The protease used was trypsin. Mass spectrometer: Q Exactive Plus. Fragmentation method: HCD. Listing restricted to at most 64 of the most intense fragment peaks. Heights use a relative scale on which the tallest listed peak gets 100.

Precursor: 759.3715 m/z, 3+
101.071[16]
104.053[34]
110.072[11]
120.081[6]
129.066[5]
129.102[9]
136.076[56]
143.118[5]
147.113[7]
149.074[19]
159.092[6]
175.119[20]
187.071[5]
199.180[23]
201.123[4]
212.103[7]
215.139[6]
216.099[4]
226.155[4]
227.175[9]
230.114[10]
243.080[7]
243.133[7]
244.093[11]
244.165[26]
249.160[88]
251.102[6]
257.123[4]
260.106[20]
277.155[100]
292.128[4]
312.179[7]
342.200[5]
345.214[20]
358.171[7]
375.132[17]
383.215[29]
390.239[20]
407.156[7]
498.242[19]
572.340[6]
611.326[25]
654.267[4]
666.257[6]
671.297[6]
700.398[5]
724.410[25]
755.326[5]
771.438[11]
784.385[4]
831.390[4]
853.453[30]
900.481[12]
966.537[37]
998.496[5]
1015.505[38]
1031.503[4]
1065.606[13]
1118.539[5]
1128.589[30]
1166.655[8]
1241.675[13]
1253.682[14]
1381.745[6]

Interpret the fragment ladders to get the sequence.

The precursor at m/z 759.3715, charge 3+, has a neutral mass of 2275.093 Da.

y series | from C-terminus | start H2O + H+ (19.018):
y1 175.119: +156.101 = R
y2 312.179: +137.060 = H
y3 383.215: +71.036 = A
y4 498.242: +115.027 = D
y5 611.326: +113.084 = L/I
y6 724.410: +113.084 = L/I
y7 853.453: +129.043 = E
y8 966.537: +113.084 = L/I
y9 1065.606: +99.069 = V
y10 1166.655: +101.049 = T
y11 1253.682: +87.027 = S
y12 1381.745: +128.063 = Q
From the last y ion to the whole peptide (MH+): 894.35 = residues not identified by this step

For the b series, read from the N-terminus and start from a proton (1.007):
b2 260.106: +259.099 = a mass that would fit C(+57.02) + V, or M + Q
b3 375.132: +115.026 = D
b5 666.257: +291.125 = a mass that would fit Q + Y

The complement of y 1381.745 lies 229.11 from b 666.257: a mass that would fit Q + T

Combined: [gap 259.099]D[gap 291.125][gap 229.11]QSTVLELLDAHR. These steps give only the mass of each gap. L stands for leucine or isoleucine, which have the same mass.

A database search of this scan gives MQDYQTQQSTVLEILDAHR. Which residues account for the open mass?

MQ weighs 259.099, for the gap of 259.099.
YQ weighs 291.122, for the gap of 291.125.
TQ weighs 229.106, for the gap of 229.11.
Whole peptide: calculated 2275.090 Da, measured 2275.093.

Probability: 0.99
What each peak is: 136.08 is immonium Y | 966.54 is y8 | 104.05 is immonium M | 853.45 is y7 | 383.22 is y3 | 724.41 is y6 | 611.33 is y5 | 175.12 is y1 | 260.11 is b2 | 498.24 is y4 | 375.13 is b3 | 101.07 is immonium Q | 1253.68 is y11 | 1065.61 is y9 | 110.07 is immonium H | 1166.66 is y10 | 243.08 is b2-NH3 | 358.17 is internal-QTQ | 312.18 is y2 | 407.16 is internal-QDY | 1381.75 is y12 | 666.26 is b5 | 342.20 is internal-VLE